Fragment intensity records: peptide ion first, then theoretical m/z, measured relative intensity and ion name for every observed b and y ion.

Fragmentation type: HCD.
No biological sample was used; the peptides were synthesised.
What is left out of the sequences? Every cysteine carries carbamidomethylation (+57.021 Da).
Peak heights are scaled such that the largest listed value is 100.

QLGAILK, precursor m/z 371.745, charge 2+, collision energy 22
147.113 29 y1
242.150 11 b2
251.173 6 y5²⁺
260.197 35 y2
307.715 4 y6²⁺
373.281 34 y3
444.318 8 y4
501.340 100 y5
596.377 2 b6
614.424 9 y6

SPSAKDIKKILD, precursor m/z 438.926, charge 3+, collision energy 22
134.045 2 y1
185.092 7 b2
365.247 100 y6²⁺
522.327 2 y9²⁺
565.843 37 y10²⁺
586.283 37 b6
591.366 5 b11²⁺
614.369 7 y11²⁺
616.403 2 y5

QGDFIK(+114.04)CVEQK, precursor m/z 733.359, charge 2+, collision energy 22
147.113 20 y1
186.087 3 b2
275.171 22 y2
301.114 10 b3
404.214 25 y3
448.183 10 b4
503.282 12 y4
509.771 12 y7²⁺
561.267 18 b5
583.305 18 y8²⁺
640.819 12 y9²⁺
663.313 76 y5
669.330 14 y10²⁺
803.405 14 b6
905.451 100 y6
963.435 5 b7
1018.535 19 y7
1062.504 12 b8
1165.603 14 y8
1191.546 13 b9
1319.605 6 b10
1337.652 4 y10